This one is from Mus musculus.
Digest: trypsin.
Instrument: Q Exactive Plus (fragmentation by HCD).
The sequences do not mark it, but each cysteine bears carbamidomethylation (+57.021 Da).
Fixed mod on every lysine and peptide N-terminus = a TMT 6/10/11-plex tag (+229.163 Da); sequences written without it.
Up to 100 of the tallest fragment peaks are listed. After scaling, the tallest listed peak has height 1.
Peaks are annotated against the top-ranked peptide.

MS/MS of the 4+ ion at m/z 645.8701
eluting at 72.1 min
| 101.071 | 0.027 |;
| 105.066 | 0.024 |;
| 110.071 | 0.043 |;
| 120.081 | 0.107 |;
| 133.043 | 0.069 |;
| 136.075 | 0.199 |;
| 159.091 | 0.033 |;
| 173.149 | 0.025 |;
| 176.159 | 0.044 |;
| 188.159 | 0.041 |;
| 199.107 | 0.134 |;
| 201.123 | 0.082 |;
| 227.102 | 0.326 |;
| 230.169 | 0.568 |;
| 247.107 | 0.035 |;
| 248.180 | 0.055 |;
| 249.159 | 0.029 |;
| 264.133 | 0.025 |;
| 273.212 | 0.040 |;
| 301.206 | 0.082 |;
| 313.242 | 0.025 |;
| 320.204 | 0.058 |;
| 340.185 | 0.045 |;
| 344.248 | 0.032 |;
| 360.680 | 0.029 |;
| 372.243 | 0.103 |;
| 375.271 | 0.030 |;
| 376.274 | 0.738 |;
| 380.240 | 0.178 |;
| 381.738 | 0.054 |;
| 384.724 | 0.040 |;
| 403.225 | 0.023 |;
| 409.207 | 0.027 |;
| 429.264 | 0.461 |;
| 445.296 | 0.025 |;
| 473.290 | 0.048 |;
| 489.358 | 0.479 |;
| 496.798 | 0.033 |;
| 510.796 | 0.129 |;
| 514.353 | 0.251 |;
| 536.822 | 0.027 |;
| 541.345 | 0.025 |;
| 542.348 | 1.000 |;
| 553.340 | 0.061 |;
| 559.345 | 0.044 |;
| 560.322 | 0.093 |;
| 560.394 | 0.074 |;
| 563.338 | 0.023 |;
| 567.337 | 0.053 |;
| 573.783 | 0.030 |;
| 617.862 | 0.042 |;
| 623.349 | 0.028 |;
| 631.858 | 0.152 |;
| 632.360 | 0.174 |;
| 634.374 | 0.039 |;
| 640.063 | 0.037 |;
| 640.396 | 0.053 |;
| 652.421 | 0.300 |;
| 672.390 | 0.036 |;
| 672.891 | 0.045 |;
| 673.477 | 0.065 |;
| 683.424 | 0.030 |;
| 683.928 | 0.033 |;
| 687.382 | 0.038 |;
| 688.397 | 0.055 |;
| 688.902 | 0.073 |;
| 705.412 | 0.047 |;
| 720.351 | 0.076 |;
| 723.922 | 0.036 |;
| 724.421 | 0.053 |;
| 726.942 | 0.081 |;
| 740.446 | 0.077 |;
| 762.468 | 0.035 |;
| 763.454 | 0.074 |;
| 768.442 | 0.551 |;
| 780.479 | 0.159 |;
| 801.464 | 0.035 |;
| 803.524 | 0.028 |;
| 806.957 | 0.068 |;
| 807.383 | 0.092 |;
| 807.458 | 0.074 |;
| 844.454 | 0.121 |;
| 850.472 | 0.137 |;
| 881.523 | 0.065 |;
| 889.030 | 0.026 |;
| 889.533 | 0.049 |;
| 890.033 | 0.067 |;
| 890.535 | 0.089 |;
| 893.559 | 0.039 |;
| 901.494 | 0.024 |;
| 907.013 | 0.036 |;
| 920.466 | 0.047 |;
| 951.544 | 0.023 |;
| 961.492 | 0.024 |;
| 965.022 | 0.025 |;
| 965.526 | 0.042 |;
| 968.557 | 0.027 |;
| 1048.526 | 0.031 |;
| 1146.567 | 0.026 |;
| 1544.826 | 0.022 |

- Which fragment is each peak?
  376.274 y1 +K, 489.358 y2 +L, 652.421 y3 +Y, 780.479 y4 +Q, 893.559 y5 +I, 683.424 y7^2 +KD, 726.942 y8^2 +S, 806.957 y9^2 +C, 850.472 y10^2 +S, 907.013 y11^2 +L, 301.206 b1 +A, 372.243 b2 +A, 429.264 b3 +G, 542.348 b4 +L, 768.442 b6 +PE, 881.523 b7 +L, 968.557 b8 +S, 844.454 b12^2, 965.022 b14^2 +IQ, 762.468 y4-H2O, 763.454 y4-NH3, 273.212 a1, 344.248 a2, 514.353 a4, 740.446 a6, 199.107 int(PE-CO), 201.123 int(LS), 227.102 int(PE), 340.185 int(LPE), 445.296 int(SK), 473.290 int(KD), 560.322 int(SKD), 720.351 int(CSKD), 101.071 imm(Q), 133.043 imm(C(cam)), 136.075 imm(Y), 230.169 tag ion, 683.928 y7^2 13C, 807.458 y9^2 13C, 965.526 b14^2 13C

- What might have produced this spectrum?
  AAGLPELSCSKDIQYLK
Confidence: very high, 99%

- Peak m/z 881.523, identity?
  The ion b7 gives the peak at m/z 881.523; it corresponds to the first 7 residues (AAGLPEL), charge 1+.

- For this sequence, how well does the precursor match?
  Theory gives m/z 645.8723; the error is then -3.4 ppm.

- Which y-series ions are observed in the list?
  y1, y2, y3, y4, y5, y7, y8, y9, y10 and y11.